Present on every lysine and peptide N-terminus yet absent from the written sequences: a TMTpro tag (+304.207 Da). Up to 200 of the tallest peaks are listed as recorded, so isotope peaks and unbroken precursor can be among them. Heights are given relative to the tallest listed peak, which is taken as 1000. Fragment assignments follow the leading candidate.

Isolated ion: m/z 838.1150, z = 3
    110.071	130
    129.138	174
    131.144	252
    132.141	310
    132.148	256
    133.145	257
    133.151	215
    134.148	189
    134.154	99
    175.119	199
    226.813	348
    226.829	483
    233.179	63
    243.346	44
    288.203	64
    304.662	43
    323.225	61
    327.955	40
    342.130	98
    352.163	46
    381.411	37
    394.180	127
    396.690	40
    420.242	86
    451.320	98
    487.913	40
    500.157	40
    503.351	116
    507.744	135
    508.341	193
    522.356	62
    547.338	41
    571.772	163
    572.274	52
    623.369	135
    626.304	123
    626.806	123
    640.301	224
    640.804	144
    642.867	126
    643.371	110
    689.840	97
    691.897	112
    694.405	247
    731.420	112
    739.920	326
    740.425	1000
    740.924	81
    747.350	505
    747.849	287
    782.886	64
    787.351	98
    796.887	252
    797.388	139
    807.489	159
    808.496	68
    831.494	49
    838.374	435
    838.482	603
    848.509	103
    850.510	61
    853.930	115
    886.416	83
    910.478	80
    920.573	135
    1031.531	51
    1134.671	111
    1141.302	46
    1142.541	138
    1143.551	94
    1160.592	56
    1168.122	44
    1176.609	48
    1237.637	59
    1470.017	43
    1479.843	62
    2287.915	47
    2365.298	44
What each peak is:
110.071 → immonium H
129.138 → reporter
131.144 → reporter
132.141 → reporter
132.148 → reporter
133.145 → reporter
133.151 → reporter
134.148 → reporter
134.154 → reporter
352.163 → int. HVD
394.180 → b4(2+)
420.242 → b1
451.320 → y1
507.744 → b6(2+)
508.341 → y2
571.772 → b7(2+)
572.274 → b7(2+) M+1
623.369 → y3
640.301 → b8(2+)
640.804 → b8(2+) M+1
689.840 → b9(2+)
694.405 → y4
747.350 → b10(2+)
747.849 → b10(2+) M+1
787.351 → b4
796.887 → b11(2+)
797.388 → b11(2+) M+1
807.489 → y5
808.496 → y5 M+1
886.416 → b5
920.573 → y6
1134.671 → y8
1142.541 → b7
1143.551 → b7 M+1
What it could be: {"DHDDVQQHVDVLLADGK": "99%"}
PTMs: only the fixed ones; Elemental formula: C96[13C]14H176N26[15N]4O36; Calculated monoisotopic mass: 2511.3215 Da; Intensity explained: 49%; Bond coverage: 14 of 16; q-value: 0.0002; Precursor neutral mass: 2511.323 Da; Order not fixed by the main ion series: H2-D4

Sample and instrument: The protein sample was treated with trypsin for digestion. For these measurements the instrument was Orbitrap Fusion Lumos.